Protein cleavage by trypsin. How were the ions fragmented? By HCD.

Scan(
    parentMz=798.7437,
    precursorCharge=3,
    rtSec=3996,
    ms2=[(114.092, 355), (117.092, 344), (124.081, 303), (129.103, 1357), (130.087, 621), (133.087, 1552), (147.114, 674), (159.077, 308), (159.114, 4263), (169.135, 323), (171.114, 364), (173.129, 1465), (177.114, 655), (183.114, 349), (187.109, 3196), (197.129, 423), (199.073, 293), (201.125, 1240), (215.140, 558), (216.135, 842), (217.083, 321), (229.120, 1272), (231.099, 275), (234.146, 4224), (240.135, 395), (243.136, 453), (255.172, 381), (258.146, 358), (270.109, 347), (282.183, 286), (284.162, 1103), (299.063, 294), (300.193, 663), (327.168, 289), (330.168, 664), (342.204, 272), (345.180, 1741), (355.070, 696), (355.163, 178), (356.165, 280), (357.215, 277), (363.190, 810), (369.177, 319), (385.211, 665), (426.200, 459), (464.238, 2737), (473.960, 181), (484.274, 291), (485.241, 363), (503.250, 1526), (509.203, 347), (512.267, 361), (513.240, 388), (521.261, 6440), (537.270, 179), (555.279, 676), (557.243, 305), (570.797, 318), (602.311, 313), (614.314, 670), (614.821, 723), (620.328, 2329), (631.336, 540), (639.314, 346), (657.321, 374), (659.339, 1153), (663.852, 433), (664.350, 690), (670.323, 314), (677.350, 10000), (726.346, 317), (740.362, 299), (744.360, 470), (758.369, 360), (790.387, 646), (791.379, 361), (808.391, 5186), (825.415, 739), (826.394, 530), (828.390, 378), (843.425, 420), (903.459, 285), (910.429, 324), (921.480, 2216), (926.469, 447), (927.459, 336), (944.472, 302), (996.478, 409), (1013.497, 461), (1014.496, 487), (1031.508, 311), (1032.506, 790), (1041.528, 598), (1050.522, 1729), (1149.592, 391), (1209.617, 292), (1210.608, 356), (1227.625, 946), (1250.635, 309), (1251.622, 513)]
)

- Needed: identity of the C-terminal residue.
  Lysine [K].

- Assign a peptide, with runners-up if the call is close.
  SVLGSENGVTSLTVELMGVGTESK
Estimated probability: 0.99

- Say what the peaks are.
  677.350 [y7], 521.261 [y5], 808.391 [y8], 159.114 [a2], 234.146 [y2], 187.109 [b2], 464.238 [y4], 620.328 [y6], 921.480 [y9], 345.180 [y3-H2O], 1050.522 [y10], 503.250 [y5-H2O], 173.129 [int(VT-CO)], 129.103 [y1-H2O], 229.120 [int(VE)], 201.125 [int(VT)], 659.339 [y7-H2O], 1227.625 [b13-H2O], 216.135 [y2-H2O], 363.190 [y3], 1032.506 [y10-H2O], 825.415 [b9-H2O], 555.279 [b6-H2O], 147.114 [y1], 330.168 [int(TVE)], 300.193 [b3], 790.387 [y8-H2O], 130.087 [y1-NH3], 215.140 [int(LT)], 826.394 [b9-NH3], 1014.496 [b11-H2O iso1], 744.360 [b8], 1013.497 [b11-H2O], 243.136 [int(EL)], 926.469 [b10-H2O], 197.129 [int(LT-H2O)], 843.425 [b9], 240.135 [int(LGS-H2O)], 1149.592 [y11], 171.114 [int(LG)], 258.146 [int(LGS)], 183.114 [int(VT-H2O)], 217.083 [int(SE)], 726.346 [b8-H2O], 1031.508 [b11], 1250.635 [y12], 159.077 [int(GT)], 944.472 [b10], 199.073 [int(SE-H2O)], 282.183 [b3-H2O], 903.459 [y9-H2O], 357.215 [b4], 231.099 [int(TE)], 342.204 [int(VEL)]

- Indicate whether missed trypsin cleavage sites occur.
  There are none.

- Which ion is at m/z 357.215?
  Peak m/z 357.215 -> b4: the first 4 residues (SVLG), charge 1+.

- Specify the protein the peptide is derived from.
  Centrosomal protein of 76 kDa (CEP76, Q8TAP6), residues 217 to 240.

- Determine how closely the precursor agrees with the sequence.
  The expected m/z is 798.7405, making the error +4.0 ppm.